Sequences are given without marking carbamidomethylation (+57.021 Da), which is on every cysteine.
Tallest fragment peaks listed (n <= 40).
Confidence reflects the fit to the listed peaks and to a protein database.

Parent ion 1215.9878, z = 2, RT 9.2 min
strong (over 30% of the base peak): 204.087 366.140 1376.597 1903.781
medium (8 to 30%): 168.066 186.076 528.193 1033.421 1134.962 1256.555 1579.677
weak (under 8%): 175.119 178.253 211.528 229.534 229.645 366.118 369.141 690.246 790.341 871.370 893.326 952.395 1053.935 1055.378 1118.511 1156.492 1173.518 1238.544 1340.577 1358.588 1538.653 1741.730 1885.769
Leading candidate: unknown
Observed mass: 2429.961 Da

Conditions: The sample derives from Homo sapiens. The peptides come from proteins digested with trypsin. Instrument and fragmentation method: Orbitrap Fusion Lumos, HCD.